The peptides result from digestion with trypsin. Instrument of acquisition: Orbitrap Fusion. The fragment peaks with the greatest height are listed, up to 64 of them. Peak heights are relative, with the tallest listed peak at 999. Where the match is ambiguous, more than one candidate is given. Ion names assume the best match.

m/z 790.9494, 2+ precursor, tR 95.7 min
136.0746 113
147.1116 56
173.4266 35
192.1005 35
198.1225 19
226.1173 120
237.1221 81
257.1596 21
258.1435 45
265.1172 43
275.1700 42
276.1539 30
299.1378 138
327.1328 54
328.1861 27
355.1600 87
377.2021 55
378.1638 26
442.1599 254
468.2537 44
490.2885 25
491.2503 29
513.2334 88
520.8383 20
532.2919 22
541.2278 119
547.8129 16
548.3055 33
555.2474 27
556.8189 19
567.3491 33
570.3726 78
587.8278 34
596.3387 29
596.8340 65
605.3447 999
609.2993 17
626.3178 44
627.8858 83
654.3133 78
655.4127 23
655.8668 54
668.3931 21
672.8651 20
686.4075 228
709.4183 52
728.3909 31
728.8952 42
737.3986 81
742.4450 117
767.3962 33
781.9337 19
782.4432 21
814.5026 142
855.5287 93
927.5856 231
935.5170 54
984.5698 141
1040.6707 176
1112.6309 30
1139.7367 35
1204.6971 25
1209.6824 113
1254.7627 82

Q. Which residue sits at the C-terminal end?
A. Lysine [K].

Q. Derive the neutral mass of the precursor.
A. First m/z − 1.00728, then × 2: 1579.884 Da.

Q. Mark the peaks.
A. 147.1116 -> y1 +K, 276.1539 -> y2 +E, 377.2021 -> y3 +T, 490.2885 -> y4 +I, 686.4075 -> y6 +PV, 814.5026 -> y7 +K, 927.5856 -> y8 +L, 1040.6707 -> y9 +I, 520.8383 -> y9^2, 1139.7367 -> y10 +V, 570.3726 -> y10^2, 1254.7627 -> y11 +D, 627.8858 -> y11^2, 709.4183 -> y12^2 +Y, 327.1328 -> b2 +YY, 442.1599 -> b3 +D, 541.2278 -> b4 +V, 654.3133 -> b5 +I, 767.3962 -> b6 +L, 1204.6971 -> b10, 258.1435 -> y2-18, 668.3931 -> y6-18, 299.1378 -> a2, 513.2334 -> a4, 626.3178 -> a5, 782.4432 -> precursor-17^2, 328.1861 -> internal-DVI, 378.1638 -> internal-YDV, 491.2503 -> internal-YDVI, 136.0746 -> imm Y

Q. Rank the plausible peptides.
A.
* YYDVILKPVITEK	near certain

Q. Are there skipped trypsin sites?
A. None present.

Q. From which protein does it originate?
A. Large ribosomal subunit protein uL23 (rplW, A0A3E2V8Q2, Enterocloster citroniae), residues 6 to 18; the same sequence is also encoded elsewhere (other genes: 2).

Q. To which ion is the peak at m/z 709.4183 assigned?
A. Ion y12^2 is the peak at m/z 709.4183: the last 12 residues (YDVILKPVITEK), charge 2+.